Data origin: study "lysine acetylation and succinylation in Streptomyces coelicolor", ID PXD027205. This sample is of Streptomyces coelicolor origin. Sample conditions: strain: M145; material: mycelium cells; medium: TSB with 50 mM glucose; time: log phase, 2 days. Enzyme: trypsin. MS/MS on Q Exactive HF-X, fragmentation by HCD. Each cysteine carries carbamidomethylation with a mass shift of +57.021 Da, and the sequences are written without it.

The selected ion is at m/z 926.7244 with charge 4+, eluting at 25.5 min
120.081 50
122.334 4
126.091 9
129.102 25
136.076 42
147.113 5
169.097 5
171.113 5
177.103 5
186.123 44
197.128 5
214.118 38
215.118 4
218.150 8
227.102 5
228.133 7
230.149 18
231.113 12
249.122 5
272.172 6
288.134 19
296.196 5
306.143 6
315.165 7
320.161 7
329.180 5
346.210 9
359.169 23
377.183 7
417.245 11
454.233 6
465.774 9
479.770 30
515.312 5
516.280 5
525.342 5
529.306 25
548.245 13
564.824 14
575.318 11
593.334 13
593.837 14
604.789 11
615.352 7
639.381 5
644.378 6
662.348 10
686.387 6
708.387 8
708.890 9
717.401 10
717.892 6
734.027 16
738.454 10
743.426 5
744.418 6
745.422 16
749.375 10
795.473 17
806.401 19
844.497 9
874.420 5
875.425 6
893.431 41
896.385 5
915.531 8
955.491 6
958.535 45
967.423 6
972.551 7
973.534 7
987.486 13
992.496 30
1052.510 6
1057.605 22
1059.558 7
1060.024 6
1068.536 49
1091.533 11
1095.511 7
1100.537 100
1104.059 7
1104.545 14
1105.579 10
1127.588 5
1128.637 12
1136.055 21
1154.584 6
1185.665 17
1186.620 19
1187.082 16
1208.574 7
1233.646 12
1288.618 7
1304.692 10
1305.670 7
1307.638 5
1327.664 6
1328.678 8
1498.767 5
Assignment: NVTKPVVGYVAGFTAPEGK[Acetyl]TM[Oxidation]GHAGAIVSGSSGTAQAK
Reliability: 99%
Theoretical neutral mass: 3702.8676 Da | Mass error: +0.3 ppm | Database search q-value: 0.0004 | Protein match: Succinate--CoA ligase [ADP-forming] subunit alpha (sucD, Q9KY55) | Stretches of unproven order: N1-V2, K4-V6, F13-T14, P16-E17, G18-M21, G22-H23, G25-A26, G33-T34
Identified fragments: imm. F at 120.081; imm. K(ac)-NH3 at 126.091; y1-H2O at 129.102; imm. Y at 136.076; y1 at 147.113; internal AP at 169.097; internal VA at 171.113; a2 at 186.123; internal PV at 197.128; b2 at 214.118; y2 at 218.150; internal PE at 227.102; internal GK[Acetyl] at 228.133; internal TK at 230.149; internal FT-H2O at 231.113; internal FT at 249.122; internal GFT-H2O at 288.134; internal PVV at 296.196; internal GFT at 306.143; b3 at 315.165; internal VGY at 320.161; y3-NH3 at 329.180; y3 at 346.210; internal AGFT at 377.183; y4 at 417.245; b9^2 at 479.770; internal PVVGY at 516.280; b10^2 at 529.306; b11^2 at 564.824; y6 at 575.318; b12^2 at 593.334; b12^2 isotope at 593.837; internal PVVGYV at 615.352; b6 at 639.381; y7 at 662.348; b14-H2O^2 at 708.387; b14-H2O^2 isotope at 708.890; b14^2 at 717.401; y23^3 at 734.027; b7 at 738.454; y8 at 749.375; b8 at 795.473; y9 at 806.401; y10-H2O at 875.425; y10 at 893.431; y21-CH4SO^2 at 955.491; b9 at 958.535; y21^2 at 987.486; y11 at 992.496; b10 at 1057.605; y23-CH4SO^2 at 1068.536; y23-H2O^2 at 1091.533; y23^2 at 1100.537; y24-CH4SO^2 at 1104.059; y12 at 1105.579; b11 at 1128.637; y24^2 at 1136.055; b12 at 1185.665; y14 at 1233.646; y27^2 at 1288.618; y15 at 1304.692; y17 at 1498.767